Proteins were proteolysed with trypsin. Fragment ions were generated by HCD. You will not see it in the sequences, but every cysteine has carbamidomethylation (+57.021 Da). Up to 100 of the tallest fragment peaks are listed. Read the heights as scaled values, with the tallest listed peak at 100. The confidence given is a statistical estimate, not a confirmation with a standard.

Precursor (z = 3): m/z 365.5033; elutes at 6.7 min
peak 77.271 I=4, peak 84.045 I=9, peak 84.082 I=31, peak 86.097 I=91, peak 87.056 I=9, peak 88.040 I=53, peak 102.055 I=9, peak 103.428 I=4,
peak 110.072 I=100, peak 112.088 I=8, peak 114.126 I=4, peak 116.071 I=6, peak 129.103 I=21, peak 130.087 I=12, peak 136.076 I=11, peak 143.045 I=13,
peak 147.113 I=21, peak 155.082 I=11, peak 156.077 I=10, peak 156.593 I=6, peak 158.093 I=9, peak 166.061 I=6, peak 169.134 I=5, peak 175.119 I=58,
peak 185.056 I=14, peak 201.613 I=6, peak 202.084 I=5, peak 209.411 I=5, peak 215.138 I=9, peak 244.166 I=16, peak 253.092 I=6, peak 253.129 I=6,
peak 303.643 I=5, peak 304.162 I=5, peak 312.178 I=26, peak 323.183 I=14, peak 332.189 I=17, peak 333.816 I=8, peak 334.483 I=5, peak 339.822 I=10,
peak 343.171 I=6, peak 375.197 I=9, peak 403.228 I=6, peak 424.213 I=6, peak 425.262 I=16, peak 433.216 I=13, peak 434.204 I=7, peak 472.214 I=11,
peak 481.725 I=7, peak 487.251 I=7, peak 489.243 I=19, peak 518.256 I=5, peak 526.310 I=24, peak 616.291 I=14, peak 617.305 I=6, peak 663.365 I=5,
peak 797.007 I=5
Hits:
- DNSDHTIHR (confidence 0.99)
Modifications: none; Formula: C43H67N17O17; Calculated monoisotopic mass: 1093.4901 Da; Precursor mass error: -1.8 ppm; Matched intensity: 58%; Measured neutral mass: 1093.488 Da; Residues the ladder does not order: D1-N2, S3-D4
Assigned peaks: 86.097 immonium L/I; 87.056 immonium N; 88.040 a_1; 110.072 immonium H; 112.088 immonium R-NH3; 156.593 y_2^2; 158.093 y_1-NH3; 175.119 y_1; 202.084 a_2; 215.138 TI internal; 253.092 DH internal; 312.178 y_2; 323.183 y_5-H2O^2; 332.189 y_5^2; 424.213 y_7-H2O^2; 425.262 y_3; 433.216 y_7^2; 481.725 y_8-NH3^2; 526.310 y_4; 663.365 y_5